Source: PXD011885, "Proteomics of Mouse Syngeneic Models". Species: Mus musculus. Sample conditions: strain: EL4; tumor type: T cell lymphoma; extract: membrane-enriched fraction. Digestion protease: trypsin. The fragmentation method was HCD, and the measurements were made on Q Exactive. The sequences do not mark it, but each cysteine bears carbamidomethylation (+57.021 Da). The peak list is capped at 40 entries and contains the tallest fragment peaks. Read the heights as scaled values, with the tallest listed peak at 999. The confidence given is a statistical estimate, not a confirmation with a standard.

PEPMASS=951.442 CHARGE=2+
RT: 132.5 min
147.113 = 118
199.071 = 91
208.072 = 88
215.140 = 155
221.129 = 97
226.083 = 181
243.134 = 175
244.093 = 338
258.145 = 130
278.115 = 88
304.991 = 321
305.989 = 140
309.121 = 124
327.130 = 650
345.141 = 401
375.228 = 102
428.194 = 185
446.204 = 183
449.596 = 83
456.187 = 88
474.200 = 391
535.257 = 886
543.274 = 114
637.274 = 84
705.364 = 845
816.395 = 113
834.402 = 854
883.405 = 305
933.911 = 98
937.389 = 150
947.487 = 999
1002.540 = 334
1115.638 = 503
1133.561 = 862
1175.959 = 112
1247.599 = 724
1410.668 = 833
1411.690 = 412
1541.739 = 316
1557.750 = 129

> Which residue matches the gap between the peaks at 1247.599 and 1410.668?
A gap of 163.069 fits tyrosine (Y), residue mass 163.063.

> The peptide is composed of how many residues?
The peptide has 15 residues.

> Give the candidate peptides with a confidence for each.
ENTFYNWLEGLCVEK, 99%

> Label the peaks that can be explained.
- 147.113: y1
- 375.228: y3
- 535.257: y4
- 705.364: y6
- 834.402: y7
- 947.487: y8
- 1133.561: y9
- 1247.599: y10
- 1410.668: y11
- 1557.750: y12
- 244.093: b2
- 345.141: b3
- 258.145: y2-H2O
- 816.395: y7-H2O
- 226.083: b2-H2O
- 327.130: b3-H2O
- 474.200: b4-H2O
- 937.389: b7-H2O
- 215.140: internal-LE-CO
- 243.134: internal-LE
- 278.115: internal-YN